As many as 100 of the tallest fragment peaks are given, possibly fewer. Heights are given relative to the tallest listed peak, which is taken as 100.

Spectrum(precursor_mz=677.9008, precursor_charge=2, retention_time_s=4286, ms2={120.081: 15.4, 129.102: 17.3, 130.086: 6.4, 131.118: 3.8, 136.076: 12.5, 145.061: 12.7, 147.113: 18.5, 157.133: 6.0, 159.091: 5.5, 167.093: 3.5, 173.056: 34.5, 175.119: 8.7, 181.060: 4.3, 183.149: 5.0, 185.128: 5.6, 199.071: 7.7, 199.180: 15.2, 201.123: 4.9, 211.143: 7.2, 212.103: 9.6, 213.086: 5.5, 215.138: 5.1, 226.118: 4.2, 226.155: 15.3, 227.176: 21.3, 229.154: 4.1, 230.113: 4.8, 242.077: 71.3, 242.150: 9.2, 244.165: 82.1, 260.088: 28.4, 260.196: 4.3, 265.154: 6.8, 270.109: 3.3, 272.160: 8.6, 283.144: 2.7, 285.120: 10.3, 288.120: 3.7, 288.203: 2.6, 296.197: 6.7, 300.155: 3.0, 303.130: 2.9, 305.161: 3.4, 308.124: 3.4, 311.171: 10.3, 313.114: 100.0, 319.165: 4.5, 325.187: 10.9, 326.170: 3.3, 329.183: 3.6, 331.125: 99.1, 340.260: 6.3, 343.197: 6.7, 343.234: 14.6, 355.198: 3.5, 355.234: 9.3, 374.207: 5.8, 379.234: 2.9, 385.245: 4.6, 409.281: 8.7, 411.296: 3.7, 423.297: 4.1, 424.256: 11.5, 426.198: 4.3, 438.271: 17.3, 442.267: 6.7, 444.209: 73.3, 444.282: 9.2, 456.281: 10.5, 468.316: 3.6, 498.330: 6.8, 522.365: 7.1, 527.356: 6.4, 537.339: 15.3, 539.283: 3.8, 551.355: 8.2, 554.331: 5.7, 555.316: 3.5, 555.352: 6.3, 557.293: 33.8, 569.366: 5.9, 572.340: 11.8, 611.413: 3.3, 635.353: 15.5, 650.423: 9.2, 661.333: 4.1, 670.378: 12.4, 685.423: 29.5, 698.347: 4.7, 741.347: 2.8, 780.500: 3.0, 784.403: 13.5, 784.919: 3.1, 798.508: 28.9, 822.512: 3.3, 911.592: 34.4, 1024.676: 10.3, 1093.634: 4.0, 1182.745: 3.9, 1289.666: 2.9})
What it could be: {"[Carbamyl]-ESALILLQTVPK": "confident"}
PTMs: carbamylation on the N-terminus | Theoretical neutral mass: 1353.7868 Da | Precursor mass error: +0.2 ppm | Matched intensity: 74% | Cleavages seen: 11 of 11 | From protein: Proton-coupled zinc antiporter SLC30A1 (SLC30A1, Q9Y6M5) | Residues: 338-349
Peak annotations:
129.102 y1-H2O
130.086 y1-NH3
145.061 a1
147.113 y1
157.133 internal-AL-CO
173.056 b1
185.128 internal-AL
199.180 internal-LI-CO
201.123 internal-TV
212.103 internal-QT-H2O
226.155 y2-H2O
227.176 internal-LI
230.113 internal-QT
242.077 b2-H2O
242.150 internal-LQ
244.165 y2
260.088 b2
272.160 internal-SAL
303.130 a3
311.171 internal-QTV-H2O
313.114 b3-H2O
325.187 internal-LQT-H2O
329.183 internal-QTV
331.125 b3
340.260 internal-LIL
343.197 internal-LQT
343.234 y3
355.234 internal-LLQ
385.245 internal-SALI
411.296 internal-ALIL
426.198 b4-H2O
442.267 internal-LQTV
444.209 b4
444.282 y4
456.281 internal-LLQT
468.316 internal-ILLQ
539.283 b5-H2O
554.331 y5-H2O
555.316 y5-NH3
557.293 b5
572.340 y5
670.378 b6
685.423 y6
780.500 y7-H2O
798.508 y7
911.592 y8
1024.676 y9
1093.634 b10-H2O
1182.745 y11

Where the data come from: The sample material stems from Homo sapiens. Protein digestion was performed with trypsin. The technique used to fragment the peptides was HCD.